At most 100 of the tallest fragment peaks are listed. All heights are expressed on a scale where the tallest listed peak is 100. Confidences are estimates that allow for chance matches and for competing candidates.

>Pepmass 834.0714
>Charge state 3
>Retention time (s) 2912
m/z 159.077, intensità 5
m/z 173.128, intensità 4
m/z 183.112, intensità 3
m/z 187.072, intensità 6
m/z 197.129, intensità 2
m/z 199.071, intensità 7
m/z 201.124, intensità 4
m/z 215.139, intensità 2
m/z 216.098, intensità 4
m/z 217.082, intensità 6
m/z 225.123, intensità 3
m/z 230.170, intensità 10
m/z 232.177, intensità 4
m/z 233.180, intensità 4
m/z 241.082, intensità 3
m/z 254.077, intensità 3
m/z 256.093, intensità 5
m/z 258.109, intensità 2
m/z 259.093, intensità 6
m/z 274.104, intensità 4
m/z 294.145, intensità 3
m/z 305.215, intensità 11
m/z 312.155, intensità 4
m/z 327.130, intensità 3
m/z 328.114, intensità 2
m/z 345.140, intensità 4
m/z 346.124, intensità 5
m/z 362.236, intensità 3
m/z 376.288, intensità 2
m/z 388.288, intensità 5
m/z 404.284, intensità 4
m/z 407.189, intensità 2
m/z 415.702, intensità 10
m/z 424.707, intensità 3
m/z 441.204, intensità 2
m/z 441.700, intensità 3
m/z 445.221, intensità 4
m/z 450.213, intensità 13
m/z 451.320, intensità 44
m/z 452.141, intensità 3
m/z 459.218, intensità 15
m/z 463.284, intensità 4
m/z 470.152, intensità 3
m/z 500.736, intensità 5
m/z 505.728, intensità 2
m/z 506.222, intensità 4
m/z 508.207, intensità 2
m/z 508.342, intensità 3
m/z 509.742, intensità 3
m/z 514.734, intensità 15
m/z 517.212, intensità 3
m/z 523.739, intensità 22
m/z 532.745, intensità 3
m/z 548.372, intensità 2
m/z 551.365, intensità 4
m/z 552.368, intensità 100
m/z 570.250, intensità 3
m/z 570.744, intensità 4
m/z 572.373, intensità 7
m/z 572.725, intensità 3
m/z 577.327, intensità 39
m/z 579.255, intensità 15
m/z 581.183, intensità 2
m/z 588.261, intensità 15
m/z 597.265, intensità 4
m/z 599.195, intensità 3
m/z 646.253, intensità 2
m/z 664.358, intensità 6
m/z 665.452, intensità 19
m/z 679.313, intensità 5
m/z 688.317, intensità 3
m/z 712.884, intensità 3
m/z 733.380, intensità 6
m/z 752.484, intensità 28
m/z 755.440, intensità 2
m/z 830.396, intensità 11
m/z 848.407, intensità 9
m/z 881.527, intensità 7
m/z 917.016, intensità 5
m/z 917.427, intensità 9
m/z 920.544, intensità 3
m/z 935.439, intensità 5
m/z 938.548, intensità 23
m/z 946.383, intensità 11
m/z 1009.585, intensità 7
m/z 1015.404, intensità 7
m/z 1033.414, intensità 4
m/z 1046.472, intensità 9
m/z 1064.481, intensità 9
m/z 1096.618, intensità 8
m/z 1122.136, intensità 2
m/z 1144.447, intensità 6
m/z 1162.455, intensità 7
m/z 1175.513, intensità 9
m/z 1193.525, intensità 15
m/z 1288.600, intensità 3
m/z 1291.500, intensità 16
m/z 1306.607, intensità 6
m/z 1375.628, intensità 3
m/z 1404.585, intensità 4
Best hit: (+304.21)-GTNSS(+79.97)DSEELSAGESITK(+304.21)
Conf.: 0.95
Bond coverage: 16 of 17; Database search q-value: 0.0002; Source protein: AT-rich interactive domain-containing protein 4B (ARID4B, Q4LE39); Protein's organism: Homo sapiens; Order not shown by the fragments: S5-D6
Ions assigned:
552.368: y2
451.320: y1
577.327: b3
752.484: y4
938.548: y6
665.452: y3
1291.500: b9
1193.525: b9-H3PO4
305.215: tag ion
946.383: b6
848.407: b6-H3PO4
1064.481: b8-H3PO4
1096.618: y8
199.071: internal SE-H2O
881.527: y5
1009.585: y7
1162.455: b8
1015.404: b7-H2O
187.072: internal GE
733.380: b5-H3PO4
1306.607: b10-H3PO4
664.358: b4
259.093: internal EE
1144.447: b8-H2O
217.082: internal SE
256.093: internal GES-H2O
159.077: internal SA
346.124: internal SEE
935.439: b7-H3PO4
463.284: b2
1033.414: b7
173.128: internal LS-CO
274.104: internal GES
345.140: internal SAGE
216.098: internal TN
201.124: internal LS
1404.585: b10
362.236: b1
241.082: internal EE-H2O
183.112: internal LS-H2O
920.544: y6-H2O
328.114: internal SEE-H2O
258.109: internal AGE
215.139: internal IT
197.129: internal IT-H2O

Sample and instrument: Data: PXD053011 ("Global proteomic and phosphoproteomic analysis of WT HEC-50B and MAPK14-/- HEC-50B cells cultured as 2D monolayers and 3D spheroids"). The material is from Homo sapiens. Conditions of this sample: strain: HEC-50B; material: cells; time: 12 days culture; extract: phosphopeptides (Fe-NTA enrichment); mixed conditions: wild type and MAPK14 knockout, 2D monolayer and 3D spheroid; fraction: 4. Protease: trypsin. Peptides were fragmented with HCD and the spectra were recorded on Orbitrap Exploris 480.